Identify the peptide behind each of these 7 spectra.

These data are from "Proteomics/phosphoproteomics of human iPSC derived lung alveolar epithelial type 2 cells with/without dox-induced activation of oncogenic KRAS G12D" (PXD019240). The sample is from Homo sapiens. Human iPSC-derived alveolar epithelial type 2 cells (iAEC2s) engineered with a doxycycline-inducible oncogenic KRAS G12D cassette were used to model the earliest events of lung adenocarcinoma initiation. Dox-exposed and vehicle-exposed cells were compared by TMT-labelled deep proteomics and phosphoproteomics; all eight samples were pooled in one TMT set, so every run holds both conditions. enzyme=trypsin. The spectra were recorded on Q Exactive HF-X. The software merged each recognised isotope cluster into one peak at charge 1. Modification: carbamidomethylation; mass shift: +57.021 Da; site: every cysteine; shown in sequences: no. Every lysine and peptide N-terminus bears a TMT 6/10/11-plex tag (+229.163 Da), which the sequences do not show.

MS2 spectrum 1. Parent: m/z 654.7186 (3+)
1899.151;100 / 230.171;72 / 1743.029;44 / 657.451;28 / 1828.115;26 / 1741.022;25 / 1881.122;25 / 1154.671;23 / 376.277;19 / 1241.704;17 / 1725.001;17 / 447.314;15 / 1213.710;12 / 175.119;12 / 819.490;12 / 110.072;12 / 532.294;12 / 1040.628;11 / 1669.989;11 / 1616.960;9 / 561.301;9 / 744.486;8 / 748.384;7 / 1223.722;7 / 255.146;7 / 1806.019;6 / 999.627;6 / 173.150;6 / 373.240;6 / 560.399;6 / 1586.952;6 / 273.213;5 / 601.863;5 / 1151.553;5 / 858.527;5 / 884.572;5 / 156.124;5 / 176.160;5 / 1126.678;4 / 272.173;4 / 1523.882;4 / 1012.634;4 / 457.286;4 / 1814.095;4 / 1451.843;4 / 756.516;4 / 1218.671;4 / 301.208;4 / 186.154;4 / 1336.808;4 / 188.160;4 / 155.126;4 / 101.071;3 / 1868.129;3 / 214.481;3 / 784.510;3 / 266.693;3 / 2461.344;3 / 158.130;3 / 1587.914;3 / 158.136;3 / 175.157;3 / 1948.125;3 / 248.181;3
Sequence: M[+15.9949]NKQQNSPLAK
Confidence: very likely, 90%
Theoretical neutral mass: 1961.1337 Da
Fragment assignments:
1899.151;100 (unassigned) / 230.171;72 (cleaved tag) / 1743.029;44 (unassigned) / 657.451;28 (y4) / 1828.115;26 (unassigned) / 1741.022;25 (unassigned) / 1881.122;25 (unassigned) / 1154.671;23 (b6-CH4SO) / 376.277;19 (y1) / 1241.704;17 (b7-CH4SO) / 1725.001;17 (unassigned) / 447.314;15 (y2) / 1213.710;12 (unassigned) / 175.119;12 (unassigned) / 819.490;12 (unassigned) / 110.072;12 (unassigned) / 532.294;12 (unassigned) / 1040.628;11 (b5-CH4SO) / 1669.989;11 (unassigned) / 1616.960;9 (unassigned) / 561.301;9 (unassigned) / 744.486;8 (y5) / 748.384;7 (unassigned) / 1223.722;7 (unassigned) / 255.146;7 (unassigned) / 1806.019;6 (unassigned) / 999.627;6 (unassigned) / 173.150;6 (unassigned) / 373.240;6 (unassigned) / 560.399;6 (y3) / 1586.952;6 (unassigned) / 273.213;5 (unassigned) / 601.863;5 (unassigned) / 1151.553;5 (unassigned) / 858.527;5 (y6) / 884.572;5 (unassigned) / 156.124;5 (unassigned) / 176.160;5 (unassigned) / 1126.678;4 (unassigned) / 272.173;4 (unassigned) / 1523.882;4 (unassigned) / 1012.634;4 (unassigned) / 457.286;4 (unassigned) / 1814.095;4 (unassigned) / 1451.843;4 (b9-CH4SO) / 756.516;4 (unassigned) / 1218.671;4 (b6) / 301.208;4 (unassigned) / 186.154;4 (unassigned) / 1336.808;4 (unassigned) / 188.160;4 (unassigned) / 155.126;4 (unassigned) / 101.071;3 (immonium Q) / 1868.129;3 (unassigned) / 214.481;3 (unassigned) / 784.510;3 (b3-CH4SO) / 266.693;3 (unassigned) / 2461.344;3 (unassigned) / 158.130;3 (unassigned) / 1587.914;3 (unassigned) / 158.136;3 (unassigned) / 175.157;3 (unassigned) / 1948.125;3 (unassigned) / 248.181;3 (unassigned)

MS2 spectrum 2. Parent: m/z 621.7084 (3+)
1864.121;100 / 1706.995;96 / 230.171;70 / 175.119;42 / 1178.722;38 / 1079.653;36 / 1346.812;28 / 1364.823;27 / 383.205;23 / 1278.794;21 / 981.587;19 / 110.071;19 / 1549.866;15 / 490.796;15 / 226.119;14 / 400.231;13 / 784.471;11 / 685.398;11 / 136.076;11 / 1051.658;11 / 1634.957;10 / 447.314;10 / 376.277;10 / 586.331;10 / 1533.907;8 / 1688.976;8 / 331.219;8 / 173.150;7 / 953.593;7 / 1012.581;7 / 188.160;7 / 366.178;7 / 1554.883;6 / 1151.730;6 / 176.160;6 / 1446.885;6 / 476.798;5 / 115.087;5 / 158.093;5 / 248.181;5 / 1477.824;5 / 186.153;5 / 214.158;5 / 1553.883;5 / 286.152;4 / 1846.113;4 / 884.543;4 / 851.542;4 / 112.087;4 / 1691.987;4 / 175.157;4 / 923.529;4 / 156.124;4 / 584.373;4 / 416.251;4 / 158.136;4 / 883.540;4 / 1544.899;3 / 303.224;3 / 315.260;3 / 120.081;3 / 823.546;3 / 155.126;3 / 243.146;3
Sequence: TYKEVVVSVPQR
Confidence: near certain, 99%
Theoretical neutral mass: 1862.1031 Da
Fragment assignments:
1864.121;100 (unassigned) / 1706.995;96 (unassigned) / 230.171;70 (cleaved tag) / 175.119;42 (y1) / 1178.722;38 (b6) / 1079.653;36 (b5) / 1346.812;28 (b8-H2O) / 1364.823;27 (b8) / 383.205;23 (y3-NH3) / 1278.794;21 (unassigned) / 981.587;19 (unassigned) / 110.071;19 (unassigned) / 1549.866;15 (unassigned) / 490.796;15 (b4++) / 226.119;14 (unassigned) / 400.231;13 (y3) / 784.471;11 (y7) / 685.398;11 (y6) / 136.076;11 (immonium Y) / 1051.658;11 (a5) / 1634.957;10 (unassigned) / 447.314;10 (unassigned) / 376.277;10 (unassigned) / 586.331;10 (y5) / 1533.907;8 (unassigned) / 1688.976;8 (unassigned) / 331.219;8 (b1) / 173.150;7 (unassigned) / 953.593;7 (unassigned) / 1012.581;7 (y9) / 188.160;7 (unassigned) / 366.178;7 (unassigned) / 1554.883;6 (unassigned) / 1151.730;6 (unassigned) / 176.160;6 (unassigned) / 1446.885;6 (unassigned) / 476.798;5 (unassigned) / 115.087;5 (unassigned) / 158.093;5 (y1-NH3) / 248.181;5 (unassigned) / 1477.824;5 (unassigned) / 186.153;5 (unassigned) / 214.158;5 (unassigned) / 1553.883;5 (unassigned) / 286.152;4 (y2-NH3) / 1846.113;4 (unassigned) / 884.543;4 (unassigned) / 851.542;4 (b3) / 112.087;4 (immonium R-NH3) / 1691.987;4 (unassigned) / 175.157;4 (unassigned) / 923.529;4 (unassigned) / 156.124;4 (unassigned) / 584.373;4 (unassigned) / 416.251;4 (unassigned) / 158.136;4 (unassigned) / 883.540;4 (y8) / 1544.899;3 (unassigned) / 303.224;3 (a1) / 315.260;3 (unassigned) / 120.081;3 (unassigned) / 823.546;3 (a3) / 155.126;3 (unassigned) / 243.146;3 (unassigned)

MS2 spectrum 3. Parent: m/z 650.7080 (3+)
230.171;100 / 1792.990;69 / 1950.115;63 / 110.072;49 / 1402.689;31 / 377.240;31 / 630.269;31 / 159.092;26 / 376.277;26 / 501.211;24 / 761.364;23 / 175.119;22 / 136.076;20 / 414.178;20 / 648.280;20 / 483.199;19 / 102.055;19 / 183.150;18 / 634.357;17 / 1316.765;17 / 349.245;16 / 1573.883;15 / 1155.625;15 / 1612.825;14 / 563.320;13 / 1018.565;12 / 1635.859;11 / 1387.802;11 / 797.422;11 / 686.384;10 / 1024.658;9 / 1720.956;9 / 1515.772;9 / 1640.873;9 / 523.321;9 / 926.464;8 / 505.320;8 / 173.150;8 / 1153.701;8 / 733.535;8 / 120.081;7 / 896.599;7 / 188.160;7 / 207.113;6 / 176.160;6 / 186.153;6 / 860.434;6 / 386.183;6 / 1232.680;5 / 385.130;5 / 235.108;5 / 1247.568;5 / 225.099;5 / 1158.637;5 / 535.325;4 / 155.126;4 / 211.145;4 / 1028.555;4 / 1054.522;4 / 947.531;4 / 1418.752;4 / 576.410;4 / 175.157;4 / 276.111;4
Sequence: FWAYEQYKK
Confidence: near certain, 99%
Theoretical neutral mass: 1949.1020 Da
Fragment assignments:
230.171;100 (cleaved tag) / 1792.990;69 (unassigned) / 1950.115;63 (p) / 110.072;49 (unassigned) / 1402.689;31 (unassigned) / 377.240;31 (b1) / 630.269;31 (unassigned) / 159.092;26 (immonium W) / 376.277;26 (y1) / 501.211;24 (unassigned) / 761.364;23 (unassigned) / 175.119;22 (unassigned) / 136.076;20 (immonium Y) / 414.178;20 (unassigned) / 648.280;20 (unassigned) / 483.199;19 (unassigned) / 102.055;19 (immonium E) / 183.150;18 (unassigned) / 634.357;17 (b3) / 1316.765;17 (y6) / 349.245;16 (a1) / 1573.883;15 (y8) / 1155.625;15 (unassigned) / 1612.825;14 (unassigned) / 563.320;13 (b2) / 1018.565;12 (unassigned) / 1635.859;11 (unassigned) / 1387.802;11 (y7) / 797.422;11 (b4) / 686.384;10 (unassigned) / 1024.658;9 (y4) / 1720.956;9 (unassigned) / 1515.772;9 (unassigned) / 1640.873;9 (unassigned) / 523.321;9 (unassigned) / 926.464;8 (b5) / 505.320;8 (unassigned) / 173.150;8 (unassigned) / 1153.701;8 (y5) / 733.535;8 (y2) / 120.081;7 (immonium F) / 896.599;7 (y3) / 188.160;7 (unassigned) / 207.113;6 (unassigned) / 176.160;6 (unassigned) / 186.153;6 (unassigned) / 860.434;6 (unassigned) / 386.183;6 (unassigned) / 1232.680;5 (unassigned) / 385.130;5 (unassigned) / 235.108;5 (unassigned) / 1247.568;5 (unassigned) / 225.099;5 (unassigned) / 1158.637;5 (unassigned) / 535.325;4 (a2) / 155.126;4 (unassigned) / 211.145;4 (unassigned) / 1028.555;4 (unassigned) / 1054.522;4 (b6) / 947.531;4 (unassigned) / 1418.752;4 (unassigned) / 576.410;4 (unassigned) / 175.157;4 (unassigned) / 276.111;4 (unassigned)

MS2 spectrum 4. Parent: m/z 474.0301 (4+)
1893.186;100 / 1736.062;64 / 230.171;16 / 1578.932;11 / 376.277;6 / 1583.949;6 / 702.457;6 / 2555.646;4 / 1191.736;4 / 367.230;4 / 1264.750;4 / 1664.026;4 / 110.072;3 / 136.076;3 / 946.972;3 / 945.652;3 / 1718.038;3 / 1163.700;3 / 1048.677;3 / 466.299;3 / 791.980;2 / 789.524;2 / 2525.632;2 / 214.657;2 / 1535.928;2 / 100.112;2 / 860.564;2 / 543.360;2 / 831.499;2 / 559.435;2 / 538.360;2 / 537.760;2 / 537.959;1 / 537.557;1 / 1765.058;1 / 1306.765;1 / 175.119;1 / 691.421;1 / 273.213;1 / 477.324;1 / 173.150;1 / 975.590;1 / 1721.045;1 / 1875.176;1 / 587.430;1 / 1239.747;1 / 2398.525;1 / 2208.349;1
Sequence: HVYTGGKGCVK
Confidence: very likely, 90%
Theoretical neutral mass: 1892.0911 Da
Fragment assignments:
1893.186;100 (unassigned) / 1736.062;64 (unassigned) / 230.171;16 (cleaved tag) / 1578.932;11 (unassigned) / 376.277;6 (y1) / 1583.949;6 (unassigned) / 702.457;6 (unassigned) / 2555.646;4 (unassigned) / 1191.736;4 (unassigned) / 367.230;4 (b1) / 1264.750;4 (y8) / 1664.026;4 (unassigned) / 110.072;3 (immonium H) / 136.076;3 (immonium Y) / 946.972;3 (unassigned) / 945.652;3 (unassigned) / 1718.038;3 (unassigned) / 1163.700;3 (y7) / 1048.677;3 (unassigned) / 466.299;3 (b2) / 791.980;2 (unassigned) / 789.524;2 (unassigned) / 2525.632;2 (unassigned) / 214.657;2 (unassigned) / 1535.928;2 (unassigned) / 100.112;2 (unassigned) / 860.564;2 (unassigned) / 543.360;2 (unassigned) / 831.499;2 (unassigned) / 559.435;2 (unassigned) / 538.360;2 (unassigned) / 537.760;2 (unassigned) / 537.959;1 (unassigned) / 537.557;1 (unassigned) / 1765.058;1 (unassigned) / 1306.765;1 (unassigned) / 175.119;1 (unassigned) / 691.421;1 (unassigned) / 273.213;1 (unassigned) / 477.324;1 (unassigned) / 173.150;1 (unassigned) / 975.590;1 (unassigned) / 1721.045;1 (unassigned) / 1875.176;1 (unassigned) / 587.430;1 (unassigned) / 1239.747;1 (unassigned) / 2398.525;1 (unassigned) / 2208.349;1 (unassigned)

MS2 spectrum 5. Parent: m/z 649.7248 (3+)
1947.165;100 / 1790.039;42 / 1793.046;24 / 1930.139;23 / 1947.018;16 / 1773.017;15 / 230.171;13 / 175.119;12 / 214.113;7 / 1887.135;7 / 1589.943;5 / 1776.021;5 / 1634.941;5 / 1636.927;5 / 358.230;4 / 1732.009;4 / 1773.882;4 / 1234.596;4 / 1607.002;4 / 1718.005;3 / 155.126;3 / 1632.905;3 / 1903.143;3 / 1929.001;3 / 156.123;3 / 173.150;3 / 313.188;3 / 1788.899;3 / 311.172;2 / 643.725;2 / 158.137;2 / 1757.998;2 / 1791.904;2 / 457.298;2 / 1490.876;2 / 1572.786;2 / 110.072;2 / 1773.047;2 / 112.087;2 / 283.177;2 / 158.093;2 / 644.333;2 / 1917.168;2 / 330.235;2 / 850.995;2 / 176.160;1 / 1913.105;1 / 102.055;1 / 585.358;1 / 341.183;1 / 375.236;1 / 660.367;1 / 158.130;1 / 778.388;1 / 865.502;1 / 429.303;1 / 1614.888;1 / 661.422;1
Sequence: QVQNKTEKER
Confidence: very likely, 90%
Theoretical neutral mass: 1946.1518 Da
Fragment assignments:
1947.165;100 (p) / 1790.039;42 (unassigned) / 1793.046;24 (unassigned) / 1930.139;23 (unassigned) / 1947.018;16 (unassigned) / 1773.017;15 (unassigned) / 230.171;13 (cleaved tag) / 175.119;12 (y1) / 214.113;7 (unassigned) / 1887.135;7 (unassigned) / 1589.943;5 (y9) / 1776.021;5 (unassigned) / 1634.941;5 (unassigned) / 1636.927;5 (unassigned) / 358.230;4 (b1) / 1732.009;4 (unassigned) / 1773.882;4 (unassigned) / 1234.596;4 (unassigned) / 1607.002;4 (unassigned) / 1718.005;3 (unassigned) / 155.126;3 (unassigned) / 1632.905;3 (unassigned) / 1903.143;3 (unassigned) / 1929.001;3 (unassigned) / 156.123;3 (unassigned) / 173.150;3 (unassigned) / 313.188;3 (unassigned) / 1788.899;3 (unassigned) / 311.172;2 (unassigned) / 643.725;2 (p-H2O+++) / 158.137;2 (unassigned) / 1757.998;2 (unassigned) / 1791.904;2 (unassigned) / 457.298;2 (b2) / 1490.876;2 (y8) / 1572.786;2 (unassigned) / 110.072;2 (unassigned) / 1773.047;2 (b9) / 112.087;2 (immonium R-NH3) / 283.177;2 (unassigned) / 158.093;2 (y1-NH3) / 644.333;2 (unassigned) / 1917.168;2 (unassigned) / 330.235;2 (a1) / 850.995;2 (unassigned) / 176.160;1 (unassigned) / 1913.105;1 (unassigned) / 102.055;1 (immonium E) / 585.358;1 (b3) / 341.183;1 (unassigned) / 375.236;1 (unassigned) / 660.367;1 (unassigned) / 158.130;1 (unassigned) / 778.388;1 (unassigned) / 865.502;1 (unassigned) / 429.303;1 (a2) / 1614.888;1 (unassigned) / 661.422;1 (y3)

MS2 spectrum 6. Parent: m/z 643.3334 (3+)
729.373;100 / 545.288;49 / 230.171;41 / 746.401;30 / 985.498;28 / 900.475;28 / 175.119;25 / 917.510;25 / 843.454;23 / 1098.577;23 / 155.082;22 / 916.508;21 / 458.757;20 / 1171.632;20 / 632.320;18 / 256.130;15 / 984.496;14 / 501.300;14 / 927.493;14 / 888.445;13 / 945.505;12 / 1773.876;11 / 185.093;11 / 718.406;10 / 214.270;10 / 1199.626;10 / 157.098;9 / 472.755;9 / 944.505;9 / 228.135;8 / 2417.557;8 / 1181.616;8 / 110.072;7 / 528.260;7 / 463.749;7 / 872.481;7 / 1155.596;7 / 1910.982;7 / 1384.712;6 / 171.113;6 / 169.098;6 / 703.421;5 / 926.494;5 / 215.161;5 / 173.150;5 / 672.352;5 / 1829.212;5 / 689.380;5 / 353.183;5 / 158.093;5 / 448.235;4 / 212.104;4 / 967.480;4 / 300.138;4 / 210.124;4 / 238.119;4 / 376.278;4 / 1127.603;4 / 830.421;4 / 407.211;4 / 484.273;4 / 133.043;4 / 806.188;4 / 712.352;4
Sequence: RDTSGPTPGTPSPAMAR
Confidence: near certain, 99%
Theoretical neutral mass: 1926.9784 Da
Fragment assignments:
729.373;100 (y7) / 545.288;49 (y5) / 230.171;41 (cleaved tag) / 746.401;30 (b5) / 985.498;28 (unassigned) / 900.475;28 (unassigned) / 175.119;25 (y1) / 917.510;25 (a7 iso1) / 843.454;23 (b6) / 1098.577;23 (b9) / 155.082;22 (int. GP) / 916.508;21 (a7) / 458.757;20 (unassigned) / 1171.632;20 (a10) / 632.320;18 (y6) / 256.130;15 (int. GPT) / 984.496;14 (y10) / 501.300;14 (b2) / 927.493;14 (unassigned) / 888.445;13 (unassigned) / 945.505;12 (unassigned) / 1773.876;11 (unassigned) / 185.093;11 (int. PS) / 718.406;10 (a5) / 214.270;10 (unassigned) / 1199.626;10 (b10) / 157.098;9 (int. PS-CO) / 472.755;9 (b7++) / 944.505;9 (b7) / 228.135;8 (unassigned) / 2417.557;8 (unassigned) / 1181.616;8 (b10-H2O) / 110.072;7 (unassigned) / 528.260;7 (y5-NH3) / 463.749;7 (b7-H2O++) / 872.481;7 (unassigned) / 1155.596;7 (unassigned) / 1910.982;7 (unassigned) / 1384.712;6 (unassigned) / 171.113;6 (unassigned) / 169.098;6 (int. PA) / 703.421;5 (unassigned) / 926.494;5 (b7-H2O) / 215.161;5 (unassigned) / 173.150;5 (unassigned) / 672.352;5 (b4-NH3) / 1829.212;5 (unassigned) / 689.380;5 (b4) / 353.183;5 (int. GPTP) / 158.093;5 (y1-NH3) / 448.235;4 (y4) / 212.104;4 (unassigned) / 967.480;4 (unassigned) / 300.138;4 (int. PAM) / 210.124;4 (unassigned) / 238.119;4 (int. GPT-H2O) / 376.278;4 (unassigned) / 1127.603;4 (unassigned) / 830.421;4 (y8) / 407.211;4 (unassigned) / 484.273;4 (b2-NH3) / 133.043;4 (unassigned) / 806.188;4 (unassigned) / 712.352;4 (y7-NH3)

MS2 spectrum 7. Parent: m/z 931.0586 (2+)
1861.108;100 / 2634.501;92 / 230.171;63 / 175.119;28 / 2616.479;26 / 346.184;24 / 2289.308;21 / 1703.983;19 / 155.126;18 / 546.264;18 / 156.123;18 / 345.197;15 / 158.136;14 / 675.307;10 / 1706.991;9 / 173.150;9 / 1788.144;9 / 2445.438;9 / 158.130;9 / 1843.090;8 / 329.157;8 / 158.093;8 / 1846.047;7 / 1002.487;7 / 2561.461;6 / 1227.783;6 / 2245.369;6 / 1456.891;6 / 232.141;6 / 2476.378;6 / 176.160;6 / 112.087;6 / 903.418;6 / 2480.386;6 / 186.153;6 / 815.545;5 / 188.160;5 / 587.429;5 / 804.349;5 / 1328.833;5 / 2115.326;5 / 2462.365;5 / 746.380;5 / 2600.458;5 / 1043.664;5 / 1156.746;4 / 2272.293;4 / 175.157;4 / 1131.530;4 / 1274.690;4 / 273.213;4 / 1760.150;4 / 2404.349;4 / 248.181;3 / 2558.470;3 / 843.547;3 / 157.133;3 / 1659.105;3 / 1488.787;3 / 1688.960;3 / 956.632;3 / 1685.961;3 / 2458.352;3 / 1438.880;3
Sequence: KQQISLATQMVR
Confidence: very likely, 90%
Theoretical neutral mass: 1860.1021 Da
Fragment assignments:
1861.108;100 (p) / 2634.501;92 (unassigned) / 230.171;63 (cleaved tag) / 175.119;28 (y1) / 2616.479;26 (unassigned) / 346.184;24 (unassigned) / 2289.308;21 (unassigned) / 1703.983;19 (unassigned) / 155.126;18 (unassigned) / 546.264;18 (unassigned) / 156.123;18 (unassigned) / 345.197;15 (unassigned) / 158.136;14 (unassigned) / 675.307;10 (unassigned) / 1706.991;9 (unassigned) / 173.150;9 (unassigned) / 1788.144;9 (unassigned) / 2445.438;9 (unassigned) / 158.130;9 (unassigned) / 1843.090;8 (unassigned) / 329.157;8 (unassigned) / 158.093;8 (y1-NH3) / 1846.047;7 (unassigned) / 1002.487;7 (unassigned) / 2561.461;6 (unassigned) / 1227.783;6 (b7) / 2245.369;6 (unassigned) / 1456.891;6 (b9) / 232.141;6 (unassigned) / 2476.378;6 (unassigned) / 176.160;6 (unassigned) / 112.087;6 (immonium R-NH3) / 903.418;6 (unassigned) / 2480.386;6 (unassigned) / 186.153;6 (unassigned) / 815.545;5 (a3) / 188.160;5 (unassigned) / 587.429;5 (b1) / 804.349;5 (unassigned) / 1328.833;5 (b8) / 2115.326;5 (unassigned) / 2462.365;5 (unassigned) / 746.380;5 (unassigned) / 2600.458;5 (unassigned) / 1043.664;5 (b5) / 1156.746;4 (b6) / 2272.293;4 (unassigned) / 175.157;4 (unassigned) / 1131.530;4 (unassigned) / 1274.690;4 (y11) / 273.213;4 (unassigned) / 1760.150;4 (unassigned) / 2404.349;4 (unassigned) / 248.181;3 (unassigned) / 2558.470;3 (unassigned) / 843.547;3 (b3) / 157.133;3 (unassigned) / 1659.105;3 (unassigned) / 1488.787;3 (unassigned) / 1688.960;3 (unassigned) / 956.632;3 (b4) / 1685.961;3 (unassigned) / 2458.352;3 (unassigned) / 1438.880;3 (b9-H2O)